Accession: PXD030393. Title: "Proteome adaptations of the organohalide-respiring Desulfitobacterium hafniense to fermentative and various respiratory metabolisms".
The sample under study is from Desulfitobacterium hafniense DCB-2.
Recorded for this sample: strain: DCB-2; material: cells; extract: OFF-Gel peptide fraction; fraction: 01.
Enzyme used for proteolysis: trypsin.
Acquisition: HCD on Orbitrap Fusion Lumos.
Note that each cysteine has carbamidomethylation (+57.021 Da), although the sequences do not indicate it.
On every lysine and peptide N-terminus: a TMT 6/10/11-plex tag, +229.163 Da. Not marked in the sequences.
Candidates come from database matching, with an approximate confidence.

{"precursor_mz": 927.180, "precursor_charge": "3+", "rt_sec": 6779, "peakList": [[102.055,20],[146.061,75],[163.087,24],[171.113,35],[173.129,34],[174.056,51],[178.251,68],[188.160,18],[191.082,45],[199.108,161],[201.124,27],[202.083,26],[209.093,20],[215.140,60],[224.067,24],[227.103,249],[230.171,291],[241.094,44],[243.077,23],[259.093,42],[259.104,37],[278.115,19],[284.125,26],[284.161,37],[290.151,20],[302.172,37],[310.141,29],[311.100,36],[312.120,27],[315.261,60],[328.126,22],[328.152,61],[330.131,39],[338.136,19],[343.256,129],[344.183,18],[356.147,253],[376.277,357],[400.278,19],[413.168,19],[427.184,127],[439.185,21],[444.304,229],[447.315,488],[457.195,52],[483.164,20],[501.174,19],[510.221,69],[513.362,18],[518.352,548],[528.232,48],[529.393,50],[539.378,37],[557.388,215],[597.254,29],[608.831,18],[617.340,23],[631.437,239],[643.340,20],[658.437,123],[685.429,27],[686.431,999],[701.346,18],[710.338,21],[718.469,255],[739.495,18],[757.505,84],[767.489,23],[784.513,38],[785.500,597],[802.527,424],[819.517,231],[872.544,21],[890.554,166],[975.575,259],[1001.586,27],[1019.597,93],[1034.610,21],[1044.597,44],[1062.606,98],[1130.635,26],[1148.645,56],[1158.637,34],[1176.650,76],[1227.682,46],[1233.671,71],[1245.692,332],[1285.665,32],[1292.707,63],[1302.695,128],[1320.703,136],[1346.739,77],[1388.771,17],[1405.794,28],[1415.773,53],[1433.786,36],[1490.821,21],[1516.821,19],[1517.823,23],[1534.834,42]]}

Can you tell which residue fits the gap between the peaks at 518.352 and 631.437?
Here the gap is 113.085, a match for leucine or isoleucine (L/I) with its residue mass of 113.084.

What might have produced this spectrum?
1. LTLEVW[Trp->Kynurenin]SNGSITPEEATSLAAK	90%

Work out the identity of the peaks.
imm. E 102.055
internal TP-CO 171.113
internal SI-CO 173.129
internal TP 199.108
internal SI 201.124
internal SN 202.083
internal PE-H2O 209.093
internal TL 215.140
internal PE 227.103
whole tag 230.171
internal SNG-H2O 241.094
internal EE 259.093
internal SNG 259.104
internal W[Trp->Kynurenin]S 278.115
internal SIT-H2O 284.161
internal VW[Trp->Kynurenin] 290.151
internal SIT 302.172
internal TPE-H2O 310.141
internal EEA-H2O 312.120
a1 315.261
internal TPE 328.152
internal EEA 330.131
internal PEE-H2O 338.136
b1 343.256
internal TLE 344.183
internal PEE 356.147
y1 376.277
internal PEEA 427.184
b2 444.304
y2 447.315
internal TPEE 457.195
y3 518.352
internal PEEAT 528.232
a3 529.393
b3-H2O 539.378
b3 557.388
y4 631.437
a4 658.437
b4 686.431
y5 718.469
a5 757.505
b5-H2O 767.489
b5 785.500
y6 819.517
y7-H2O 872.544
y7 890.554
b6 975.575
y8-H2O 1001.586
y8 1019.597
a7 1034.610
b7-H2O 1044.597
b7 1062.606
y9-H2O 1130.635
y9 1148.645
b8-H2O 1158.637
b8 1176.650
y10-H2O 1227.682
b9 1233.671
y10 1245.692
a10 1292.707
b10-H2O 1302.695
b10 1320.703
y11 1346.739
a11 1405.794
b11-H2O 1415.773
b11 1433.786
b12-H2O 1516.821
b12-NH3 1517.823
b12 1534.834

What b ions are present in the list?
b1, b2, b3, b4, b5, b6, b7, b8, b9, b10, b11 and b12.

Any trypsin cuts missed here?
Count: 0.